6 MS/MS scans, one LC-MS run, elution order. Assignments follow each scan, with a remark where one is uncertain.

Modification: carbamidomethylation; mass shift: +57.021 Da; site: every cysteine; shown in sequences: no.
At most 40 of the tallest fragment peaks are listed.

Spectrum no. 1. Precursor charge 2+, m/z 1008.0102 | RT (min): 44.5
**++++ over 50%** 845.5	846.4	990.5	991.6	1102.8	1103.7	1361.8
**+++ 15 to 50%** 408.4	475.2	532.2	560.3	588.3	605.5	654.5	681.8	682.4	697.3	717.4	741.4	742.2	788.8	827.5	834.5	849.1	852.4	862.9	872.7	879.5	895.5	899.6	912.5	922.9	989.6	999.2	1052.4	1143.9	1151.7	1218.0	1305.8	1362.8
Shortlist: {"AVFFGMGSDGTVGANKNTIK as its M+1 isotope": 0.99}
Elemental formula: C88H140N24O28S
Order not shown by the fragments: A1-V2, F4-M6, G7-S8, G10-V12, N15-K16, N17-K20
What each peak is: 1102.8 y11; 845.5 y8; 1361.8 y14; 849.1 y17^2+; 922.9 y18^2+; 912.5 b9; 1362.8 y14 iso1; 682.4 a7; 717.4 y6; 681.8 y14^2+; 475.2 y4; 788.8 y7; 827.5 y8-H2O or b17^2+; 1151.7 b12-H2O; 1218.0 y12

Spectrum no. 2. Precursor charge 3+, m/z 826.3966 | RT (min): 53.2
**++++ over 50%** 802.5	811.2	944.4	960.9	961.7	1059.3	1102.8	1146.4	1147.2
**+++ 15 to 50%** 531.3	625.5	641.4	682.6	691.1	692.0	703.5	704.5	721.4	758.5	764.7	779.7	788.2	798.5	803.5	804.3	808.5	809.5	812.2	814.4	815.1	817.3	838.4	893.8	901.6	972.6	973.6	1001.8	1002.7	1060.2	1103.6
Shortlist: {"GQSSN[+0.9840]DTFPTAM[+15.9949]HIAVVTAINER as its M+1 isotope": 0.80, "GQ[+0.9840]SSN[+0.9840]DTFPTAM[+15.9949]HIAVVTAINER": 0.10}
Taxon: Cutibacterium granulosum
What each peak is (first sequence): 1146.4 y21^2+; 1102.8 y20^2+; 944.4 y17^2+; 1059.3 y19^2+; 802.5 y7; 893.8 y16^2+; 972.6 y9; 703.5 y6; 764.7 y21^3+; 803.5 y7 iso1; 531.3 y4; 901.6 y8; 1001.8 y18^2+; 838.4 b8; 704.5 y6 iso1

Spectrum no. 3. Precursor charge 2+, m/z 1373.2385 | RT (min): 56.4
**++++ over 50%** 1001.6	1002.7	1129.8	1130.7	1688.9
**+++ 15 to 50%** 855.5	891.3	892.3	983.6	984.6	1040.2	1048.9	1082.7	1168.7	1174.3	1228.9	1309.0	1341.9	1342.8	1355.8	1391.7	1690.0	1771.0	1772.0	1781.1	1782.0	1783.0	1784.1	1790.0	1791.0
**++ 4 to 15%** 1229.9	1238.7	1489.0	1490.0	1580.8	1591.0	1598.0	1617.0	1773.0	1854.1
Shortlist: {"SYGLLDQNTYTFLVKPTANKTEIK as its M+1 isotope": 0.85, "none of these": 0.15}
Elemental formula: C125H198N30O39
Taxon: Cutibacterium granulosum
Order not shown by the fragments: S1-D6, Q7-N8, T9-T11, P16-K24
What each peak is: 1001.6 y9; 1129.8 y10; 1130.7 y10 iso1; 1002.7 y9 iso1; 891.3 b8; 1048.9 y18^2+; 1341.9 y12; 1228.9 y11; 1229.9 y11 iso1; 1489.0 y13; 1854.1 y16; 1598.0 b14-H2O; 1238.7 b11-H2O; 1490.0 y13 iso1

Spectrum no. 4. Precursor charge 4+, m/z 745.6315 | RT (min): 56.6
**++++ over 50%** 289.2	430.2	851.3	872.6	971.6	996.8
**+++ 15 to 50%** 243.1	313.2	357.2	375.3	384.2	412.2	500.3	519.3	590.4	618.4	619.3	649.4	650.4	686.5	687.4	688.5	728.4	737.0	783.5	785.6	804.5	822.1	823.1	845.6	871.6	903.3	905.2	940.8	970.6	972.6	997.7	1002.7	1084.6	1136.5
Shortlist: not identified

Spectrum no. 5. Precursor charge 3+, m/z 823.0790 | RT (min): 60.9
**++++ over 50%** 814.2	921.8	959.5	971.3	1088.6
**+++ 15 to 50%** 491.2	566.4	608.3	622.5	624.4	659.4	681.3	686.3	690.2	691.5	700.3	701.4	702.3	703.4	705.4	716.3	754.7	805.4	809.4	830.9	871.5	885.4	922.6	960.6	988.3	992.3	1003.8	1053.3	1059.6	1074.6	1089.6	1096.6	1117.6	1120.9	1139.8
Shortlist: {"MHALIDAQGLQTVEPGDGDMVLR as its M+1 isotope": 0.90}
Elemental formula: C104H172N30O35S2
Taxon: Cutibacterium granulosum
Order not shown by the fragments: M1-I5, A7-V13, P15-G16, D17-R23
What each peak is: 959.5 y9; 1088.6 y10; 681.3 b6; 805.4 y7; 690.2 b13^2+ or y6; 754.7 b14^2+; 960.6 y9 iso1; 1089.6 y10 iso1; 566.4 b5

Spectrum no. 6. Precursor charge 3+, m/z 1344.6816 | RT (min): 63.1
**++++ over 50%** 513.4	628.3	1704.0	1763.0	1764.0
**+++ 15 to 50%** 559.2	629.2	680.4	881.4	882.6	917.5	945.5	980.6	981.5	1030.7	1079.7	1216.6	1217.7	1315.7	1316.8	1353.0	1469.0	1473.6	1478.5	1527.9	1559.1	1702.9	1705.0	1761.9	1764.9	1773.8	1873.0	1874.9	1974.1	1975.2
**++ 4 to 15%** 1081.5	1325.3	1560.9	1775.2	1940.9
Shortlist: {"IRQDN[+0.9840]AAFLSQNITEAVTPTVPEGYVHVYHQYTIR": 0.65, "IRQ[+0.9840]DNAAFLSQNITEAVTPTVPEGYVHVYHQYTIR": 0.15, "IRQDNAAFLSQN[+0.9840]ITEAVTPTVPEGYVHVYHQYTIR": 0.05, "none of these": 0.15}
What each peak is (first sequence): 628.3 b5; 513.4 b4; 1761.9 y14; 981.5 y16^2+; 1217.7 a11; 1975.2 b18 iso1; 1873.0 b17 or b33^2+; 1974.1 b18; 1216.6 y9; 1079.7 y8; 1702.9 b15 or y30^2+; 559.2 b10^2+; 1315.7 y10; 980.6 y7; 881.4 y14^2+; 680.4 y5 or b12^2+; 917.5 b8; 629.2 b5 iso1; 1316.8 y10 iso1; 1773.8 b16

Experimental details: This one is from Cutibacterium granulosum DSM 20700. Proteins were digested with trypsin. Spectra were acquired by CID fragmentation; the instrument was Orbitrap Fusion Lumos. MS2 resolution: low (0.5 m/z tolerance).